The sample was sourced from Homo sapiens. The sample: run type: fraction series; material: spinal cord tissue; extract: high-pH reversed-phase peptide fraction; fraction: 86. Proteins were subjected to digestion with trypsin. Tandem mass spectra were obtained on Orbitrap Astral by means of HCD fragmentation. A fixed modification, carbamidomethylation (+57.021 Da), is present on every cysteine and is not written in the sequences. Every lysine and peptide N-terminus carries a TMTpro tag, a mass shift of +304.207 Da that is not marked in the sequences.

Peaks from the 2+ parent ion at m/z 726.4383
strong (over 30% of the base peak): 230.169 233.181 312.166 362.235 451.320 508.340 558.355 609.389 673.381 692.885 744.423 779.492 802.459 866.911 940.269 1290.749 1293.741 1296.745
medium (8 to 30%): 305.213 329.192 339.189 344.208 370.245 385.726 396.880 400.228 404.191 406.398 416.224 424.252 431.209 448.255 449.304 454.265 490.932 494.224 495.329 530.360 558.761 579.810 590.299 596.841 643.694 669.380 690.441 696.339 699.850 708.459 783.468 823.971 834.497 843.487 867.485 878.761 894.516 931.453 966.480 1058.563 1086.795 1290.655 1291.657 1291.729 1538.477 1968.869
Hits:
1. GPVDAVTGK (confidence 0.99)
Mods: only the fixed ones
Molecular formula: C52[13C]14H112N12[15N]4O19
Monoisotopic mass: 1450.8641 Da
Mass error: -1.4 ppm
Explained intensity: 33%
Bonds covered: 7 of 8
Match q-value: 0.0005
Species: Homo sapiens
Precursor neutral mass: 1450.862 Da
Stretches of unproven order: P2-V3
Matched peaks: whole tag (305.21) | b1+ (362.24) | y1+ (451.32) | y2+ (508.34) | a3+ (530.36) | b3+ (558.36) | y3+ (609.39) | b4+ (673.38) | y4-H2O+ (690.44) | y4+ (708.46) | b5+ (744.42) | y5+ (779.49) | b6+ (843.49) | y6+ (894.52)